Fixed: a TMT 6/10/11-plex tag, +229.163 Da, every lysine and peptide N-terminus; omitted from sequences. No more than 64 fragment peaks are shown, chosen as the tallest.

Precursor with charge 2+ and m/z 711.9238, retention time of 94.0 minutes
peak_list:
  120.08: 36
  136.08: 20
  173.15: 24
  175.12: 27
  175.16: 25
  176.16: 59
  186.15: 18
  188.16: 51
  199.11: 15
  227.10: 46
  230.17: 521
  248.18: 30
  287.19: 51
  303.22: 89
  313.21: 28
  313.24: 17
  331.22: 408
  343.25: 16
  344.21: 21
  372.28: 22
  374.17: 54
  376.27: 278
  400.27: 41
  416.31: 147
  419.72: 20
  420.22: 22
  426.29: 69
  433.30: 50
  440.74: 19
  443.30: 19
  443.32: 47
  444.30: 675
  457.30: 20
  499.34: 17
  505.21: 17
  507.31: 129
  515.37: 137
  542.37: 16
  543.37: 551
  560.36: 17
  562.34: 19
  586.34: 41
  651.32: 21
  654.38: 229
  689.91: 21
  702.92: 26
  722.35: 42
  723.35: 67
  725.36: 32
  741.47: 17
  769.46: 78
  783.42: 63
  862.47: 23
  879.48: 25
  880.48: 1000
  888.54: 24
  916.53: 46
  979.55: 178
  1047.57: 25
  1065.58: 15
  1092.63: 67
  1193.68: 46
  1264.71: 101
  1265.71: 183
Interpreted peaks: 376.27: y_1+, 507.31: y_2+, 654.38: y_3+, 783.42: y_4+, 880.48: y_5+, 440.74: y_5++, 979.55: y_6+, 1092.63: y_7+, 331.22: b_1+, 444.30: b_2+, 543.37: b_3+, 769.46: b_5+, 916.53: b_6+, 1047.57: b_7+, 862.47: y_5-H2O+, 426.29: b_2-H2O+, 303.22: a_1+, 416.31: a_2+, 515.37: a_3+, 741.47: a_5+, 888.54: a_6+, 702.92: p-H2O++, 199.11: internal PE-CO, 227.10: internal PE, 374.17: internal PEF, 505.21: internal PEFM, 120.08: F immonium, 230.17: intact tag
ID: TIVPEFMK
Conf.: confident
Chemical formula: C61[13C]8H113N11[15N]2O16S
Calculated mass: 1421.8358 Da
Mass error: -1.9 ppm
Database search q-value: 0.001
Observed mass: 1421.833 Da
Residues the ladder does not order: none

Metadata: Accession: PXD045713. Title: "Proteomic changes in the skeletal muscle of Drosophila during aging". The material is from Drosophila melanogaster. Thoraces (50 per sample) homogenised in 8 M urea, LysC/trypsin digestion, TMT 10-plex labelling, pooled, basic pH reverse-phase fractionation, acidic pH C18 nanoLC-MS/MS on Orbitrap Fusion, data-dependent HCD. Protease used: trypsin. Spectra from Orbitrap Fusion, fragmentation method HCD.